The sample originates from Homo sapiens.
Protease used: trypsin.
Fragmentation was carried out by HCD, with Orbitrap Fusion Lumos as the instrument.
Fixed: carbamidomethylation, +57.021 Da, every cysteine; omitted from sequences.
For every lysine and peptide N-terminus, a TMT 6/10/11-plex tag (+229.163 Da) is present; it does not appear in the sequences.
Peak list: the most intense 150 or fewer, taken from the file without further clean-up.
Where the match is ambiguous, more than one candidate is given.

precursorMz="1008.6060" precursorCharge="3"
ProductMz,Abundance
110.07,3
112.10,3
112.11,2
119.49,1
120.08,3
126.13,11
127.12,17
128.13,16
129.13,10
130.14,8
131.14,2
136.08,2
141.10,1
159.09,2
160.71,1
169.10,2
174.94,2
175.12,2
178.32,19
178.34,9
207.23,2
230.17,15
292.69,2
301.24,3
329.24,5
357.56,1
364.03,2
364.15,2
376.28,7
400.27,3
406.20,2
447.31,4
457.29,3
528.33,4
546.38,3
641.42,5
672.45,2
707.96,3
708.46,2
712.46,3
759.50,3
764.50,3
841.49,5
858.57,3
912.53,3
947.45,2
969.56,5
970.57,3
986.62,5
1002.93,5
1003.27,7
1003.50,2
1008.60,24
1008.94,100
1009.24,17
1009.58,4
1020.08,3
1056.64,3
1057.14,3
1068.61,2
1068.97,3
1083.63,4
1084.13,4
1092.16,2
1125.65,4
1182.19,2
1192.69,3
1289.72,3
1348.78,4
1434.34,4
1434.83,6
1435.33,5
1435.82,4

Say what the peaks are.
1008.60 precursor+++
127.12 reporter
128.13 reporter
230.17 intact tag
126.13 reporter
129.13 reporter
130.14 reporter
1003.27 precursor-NH3+++ M+1
376.28 y1
641.42 b5
1002.93 precursor-NH3+++
969.56 b9
986.62 y7
329.24 b1
841.49 b7
528.33 b4
1083.63 b18++
447.31 y2
1084.13 b18++ M+1
1125.65 b11
912.53 b8
759.50 y5
764.50 y10++
546.38 y3
858.57 y6
970.57 b9 M+1
400.27 b2
1057.14 y16++ M+1
301.24 a1
1056.64 y16++
457.29 b3
712.46 b6
707.96 y9++
1068.61 b10
708.46 y9++ M+1
1092.16 y17++
131.14 reporter
672.45 y8++

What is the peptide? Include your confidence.
#1 VAGALAEAGVGLEEIAKQVNVVAK [0.99]